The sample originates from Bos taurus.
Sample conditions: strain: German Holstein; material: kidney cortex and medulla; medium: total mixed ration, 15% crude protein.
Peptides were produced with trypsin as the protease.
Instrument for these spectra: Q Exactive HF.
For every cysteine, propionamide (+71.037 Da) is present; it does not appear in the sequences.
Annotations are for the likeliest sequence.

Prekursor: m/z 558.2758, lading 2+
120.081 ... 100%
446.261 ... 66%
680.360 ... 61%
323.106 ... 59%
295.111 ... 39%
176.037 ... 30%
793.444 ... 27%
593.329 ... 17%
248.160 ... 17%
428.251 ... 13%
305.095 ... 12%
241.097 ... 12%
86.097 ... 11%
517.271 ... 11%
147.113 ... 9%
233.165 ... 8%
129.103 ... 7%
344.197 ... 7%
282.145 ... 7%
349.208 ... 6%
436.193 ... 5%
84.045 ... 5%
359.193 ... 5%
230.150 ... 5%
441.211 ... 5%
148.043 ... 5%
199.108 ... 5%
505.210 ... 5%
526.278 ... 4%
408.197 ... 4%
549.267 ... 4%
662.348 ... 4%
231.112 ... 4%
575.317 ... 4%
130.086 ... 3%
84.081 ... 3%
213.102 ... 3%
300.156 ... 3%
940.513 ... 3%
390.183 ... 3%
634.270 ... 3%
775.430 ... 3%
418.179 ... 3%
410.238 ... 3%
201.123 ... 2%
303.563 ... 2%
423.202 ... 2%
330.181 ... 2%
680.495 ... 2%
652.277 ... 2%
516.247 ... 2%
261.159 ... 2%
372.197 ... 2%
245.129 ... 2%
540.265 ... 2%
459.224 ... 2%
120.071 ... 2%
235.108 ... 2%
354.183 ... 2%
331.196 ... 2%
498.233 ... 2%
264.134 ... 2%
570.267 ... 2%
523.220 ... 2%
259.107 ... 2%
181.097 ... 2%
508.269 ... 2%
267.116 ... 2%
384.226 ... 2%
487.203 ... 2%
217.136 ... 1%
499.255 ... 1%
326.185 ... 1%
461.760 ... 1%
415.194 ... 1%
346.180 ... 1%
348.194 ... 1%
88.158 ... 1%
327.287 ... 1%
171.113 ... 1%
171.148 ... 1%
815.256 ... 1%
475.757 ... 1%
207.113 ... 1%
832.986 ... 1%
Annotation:
- 147.11: y1
- 248.16: y2
- 349.21: y3
- 446.26: y4
- 593.33: y5
- 680.36: y6
- 793.44: y7
- 940.51: y8
- 176.04: b1
- 323.11: b2
- 436.19: b3
- 523.22: b4
- 129.10: y1-H2O
- 130.09: y1-NH3
- 230.15: y2-H2O
- 331.20: y3-H2O
- 428.25: y4-H2O
- 575.32: y5-H2O
- 662.35: y6-H2O
- 775.43: y7-H2O
- 461.76: y8-H2O(2+)
- 259.11: b2-CH4SO
- 305.10: b2-H2O
- 418.18: b3-H2O
- 459.22: b4-CH4SO
- 505.21: b4-H2O
- 652.28: b5-H2O
- 148.04: a1
- 295.11: a2
- 408.20: a3
- 526.28: p-CH4SO(2+)
- 549.27: p-H2O(2+)
- 171.11: PT-CO internal
- 181.10: PT-H2O internal
- 199.11: PT internal
- 201.12: LS internal
- 207.11: SF-CO internal
- 217.14: FP-CO internal
- 233.17: FL-CO internal
- 235.11: SF internal
- 245.13: FP internal
- 261.16: FL internal
- 282.15: PTT-H2O internal
- 300.16: PTT internal
- 330.18: FLS-H2O internal
- 348.19: FLS internal
- 84.08: immonium K-NH3
- 86.10: immonium L/I
- 120.08: immonium F
Best candidate: (fo)-M(ox)FLSFPTTK (prob. 90%)
Modifications: formylation on the N-terminus and oxidation on M1
Chemical formula: C52H78N10O15S
Calculated mass: 1114.5369 Da
Share of listed intensity explained: 85%
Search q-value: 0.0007
Neutral mass: 1114.537 Da
Order not shown by the fragments: none